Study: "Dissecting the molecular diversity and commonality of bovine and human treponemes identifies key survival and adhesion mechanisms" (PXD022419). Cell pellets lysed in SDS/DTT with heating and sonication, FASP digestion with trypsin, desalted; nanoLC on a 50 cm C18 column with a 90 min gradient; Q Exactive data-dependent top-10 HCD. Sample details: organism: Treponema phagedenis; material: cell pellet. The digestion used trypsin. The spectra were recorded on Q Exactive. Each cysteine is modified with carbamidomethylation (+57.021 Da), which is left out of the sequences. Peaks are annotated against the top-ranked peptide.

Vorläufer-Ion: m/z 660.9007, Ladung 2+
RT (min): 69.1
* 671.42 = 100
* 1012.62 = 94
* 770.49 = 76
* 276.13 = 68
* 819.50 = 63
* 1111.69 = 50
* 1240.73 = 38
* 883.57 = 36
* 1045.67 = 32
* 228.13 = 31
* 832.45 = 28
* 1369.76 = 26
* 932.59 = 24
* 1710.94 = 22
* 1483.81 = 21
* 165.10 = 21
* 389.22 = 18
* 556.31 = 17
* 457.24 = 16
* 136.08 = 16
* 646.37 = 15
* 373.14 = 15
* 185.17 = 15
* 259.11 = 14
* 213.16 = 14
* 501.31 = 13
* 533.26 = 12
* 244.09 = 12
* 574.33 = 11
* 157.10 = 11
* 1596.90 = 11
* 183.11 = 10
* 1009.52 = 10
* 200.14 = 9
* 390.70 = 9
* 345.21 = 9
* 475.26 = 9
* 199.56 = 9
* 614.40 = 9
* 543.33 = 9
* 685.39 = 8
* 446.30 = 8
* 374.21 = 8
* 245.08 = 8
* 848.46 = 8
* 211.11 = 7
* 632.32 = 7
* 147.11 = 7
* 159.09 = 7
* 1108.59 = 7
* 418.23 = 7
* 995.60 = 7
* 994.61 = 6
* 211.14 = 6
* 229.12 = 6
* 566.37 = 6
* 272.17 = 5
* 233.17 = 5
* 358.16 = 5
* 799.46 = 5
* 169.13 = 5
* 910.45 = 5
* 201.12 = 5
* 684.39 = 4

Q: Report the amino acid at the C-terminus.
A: Lysine [K].

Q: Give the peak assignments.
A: [(136.08, "immonium Y"), (147.11, "y1"), (259.11, "b2-NH3"), (276.13, "b2"), (374.21, "int. PLY"), (389.22, "b3"), (446.30, "y4"), (475.26, "int. PLYT"), (574.33, "int. PLYTV"), (819.50, "y7"), (932.59, "y8"), (1045.67, "y9")]

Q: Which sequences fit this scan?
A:
  FQILPLYTVVK (99%)